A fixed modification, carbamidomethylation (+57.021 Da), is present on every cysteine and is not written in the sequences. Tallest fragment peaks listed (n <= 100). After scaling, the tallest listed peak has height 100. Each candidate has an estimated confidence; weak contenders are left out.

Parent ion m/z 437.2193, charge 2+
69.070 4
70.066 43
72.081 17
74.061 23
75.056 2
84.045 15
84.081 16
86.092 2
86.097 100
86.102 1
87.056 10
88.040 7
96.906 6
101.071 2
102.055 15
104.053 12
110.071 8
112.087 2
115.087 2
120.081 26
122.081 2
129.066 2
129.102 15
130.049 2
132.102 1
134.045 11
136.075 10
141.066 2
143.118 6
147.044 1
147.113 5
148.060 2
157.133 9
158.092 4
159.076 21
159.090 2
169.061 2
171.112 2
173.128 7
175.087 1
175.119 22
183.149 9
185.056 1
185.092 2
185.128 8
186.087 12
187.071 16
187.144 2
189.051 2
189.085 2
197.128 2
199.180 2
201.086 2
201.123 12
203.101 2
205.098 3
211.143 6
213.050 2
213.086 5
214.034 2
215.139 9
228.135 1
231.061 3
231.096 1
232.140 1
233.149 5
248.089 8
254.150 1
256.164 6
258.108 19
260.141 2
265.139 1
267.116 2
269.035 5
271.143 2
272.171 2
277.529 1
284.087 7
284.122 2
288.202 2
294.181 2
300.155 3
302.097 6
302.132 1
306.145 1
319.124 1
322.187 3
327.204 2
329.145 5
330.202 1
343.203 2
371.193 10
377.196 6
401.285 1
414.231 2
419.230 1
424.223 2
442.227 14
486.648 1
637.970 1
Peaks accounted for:
- y(1), 134.045
- y(2), 248.089
- y(3), 319.124
- b(2), 187.071
- b(3), 258.108
- b(4), 371.193
- b(5), 442.227
- y(2)-NH3, 231.061
- y(3)-NH3, 302.097
- b(2)-H2O, 169.061
- b(5)-H2O, 424.223
- a(1), 88.040
- a(2), 159.076
- a(5), 414.231
- int AAI, 256.164
- int AAIA, 327.204
- immonium L/I, 86.097
- immonium N, 87.056
Candidate peptides:
* DAAIAIAND (0.99)
Modifications: none; Formula: C36H60N10O15; Calculated mass: 872.4240 Da; Precursor mass error: +0.1 ppm; Bonds covered: 7 of 8; Precursor neutral mass: 872.424 Da; Cleavage: one end was not made by the enzyme; Residues whose order the peaks leave open: D1-A2

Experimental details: The peptides result from digestion with trypsin. Which instrument and fragmentation? Q Exactive and HCD.